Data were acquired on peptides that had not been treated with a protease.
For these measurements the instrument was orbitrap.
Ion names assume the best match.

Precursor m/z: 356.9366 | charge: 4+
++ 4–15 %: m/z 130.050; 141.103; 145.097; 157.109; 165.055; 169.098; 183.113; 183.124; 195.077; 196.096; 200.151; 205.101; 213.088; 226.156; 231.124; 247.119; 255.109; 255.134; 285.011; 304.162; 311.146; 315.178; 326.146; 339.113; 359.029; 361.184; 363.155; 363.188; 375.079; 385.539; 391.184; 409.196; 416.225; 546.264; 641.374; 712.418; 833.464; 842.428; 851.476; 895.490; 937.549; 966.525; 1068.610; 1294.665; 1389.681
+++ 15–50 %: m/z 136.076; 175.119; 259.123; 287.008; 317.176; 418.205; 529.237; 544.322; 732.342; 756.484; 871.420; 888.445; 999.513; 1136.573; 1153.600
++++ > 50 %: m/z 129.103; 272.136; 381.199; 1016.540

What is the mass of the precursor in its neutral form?
Take the m/z, subtract 1.00728, multiply what remains by 4, and you get 1423.717 Da.

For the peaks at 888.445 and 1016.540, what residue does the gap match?
The residue matching the gap of 128.095 is lysine (K), residue mass 128.095.

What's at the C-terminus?
R, that is, arginine.

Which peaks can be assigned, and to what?
y1 +R (175.12) | y2 +E (304.16) | y3 +G (361.18) | y4 +G (418.21) | y5 +Q (546.26) | y6 +W (732.34) | y7 +R (888.45) | y8 +K (1016.54) | y9 +H (1153.60) | b2 +RD (272.14) | b3 +H (409.20) | b3^2 (205.10) | y1-18 (157.11) | y5-17 (529.24) | y7-17 (871.42) | y8-17 (999.51) | y9-17 (1136.57) | b2-17 (255.11) | b3-18 (391.18) | b3-18^2 (196.10) | a3 (381.20)

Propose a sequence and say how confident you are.
RDHKRWQGGER
How sure: very strong

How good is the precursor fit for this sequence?
Calculated m/z: 356.9368; error: -0.6 ppm.

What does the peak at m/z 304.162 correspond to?
m/z 304.162 represents y2, namely the last 2 residues (ER), charge 1+.

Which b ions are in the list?
b2 and b3.